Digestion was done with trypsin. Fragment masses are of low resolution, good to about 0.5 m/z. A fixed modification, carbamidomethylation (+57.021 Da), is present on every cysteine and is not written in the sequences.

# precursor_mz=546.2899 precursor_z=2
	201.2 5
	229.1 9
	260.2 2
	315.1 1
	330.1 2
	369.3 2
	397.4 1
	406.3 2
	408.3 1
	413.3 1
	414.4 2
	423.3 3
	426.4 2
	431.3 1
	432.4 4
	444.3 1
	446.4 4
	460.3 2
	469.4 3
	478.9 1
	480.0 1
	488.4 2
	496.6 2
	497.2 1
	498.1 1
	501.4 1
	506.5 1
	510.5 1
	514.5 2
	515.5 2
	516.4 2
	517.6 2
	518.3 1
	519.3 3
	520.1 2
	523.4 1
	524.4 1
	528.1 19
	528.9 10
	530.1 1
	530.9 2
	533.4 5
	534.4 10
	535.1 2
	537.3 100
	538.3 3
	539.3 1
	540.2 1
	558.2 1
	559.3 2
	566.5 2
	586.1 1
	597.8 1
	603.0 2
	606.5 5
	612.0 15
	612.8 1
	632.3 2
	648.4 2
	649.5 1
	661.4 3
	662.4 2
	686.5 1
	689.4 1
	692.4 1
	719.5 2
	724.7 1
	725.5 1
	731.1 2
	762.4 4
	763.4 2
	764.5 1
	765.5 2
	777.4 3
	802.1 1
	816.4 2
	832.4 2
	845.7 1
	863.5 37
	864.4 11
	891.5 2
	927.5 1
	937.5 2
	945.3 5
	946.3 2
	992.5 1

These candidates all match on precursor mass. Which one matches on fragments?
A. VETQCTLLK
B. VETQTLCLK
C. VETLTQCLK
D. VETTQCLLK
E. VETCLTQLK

Choose D, VETTQCLLK.

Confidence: 99%
Fragment annotation:
| m/z | ion |
|---|---|
| 201.2 | a2 |
| 229.1 | b2 |
| 432.4 | y7^2 |
| 533.4 | y4 |
| 537.3 | p-H2O^2 |
| 661.4 | y5 |
| 662.4 | y5+i |
| 762.4 | y6 |
| 763.4 | y6+i |
| 832.4 | b7 |
| 863.5 | y7 |
| 864.4 | y7+i |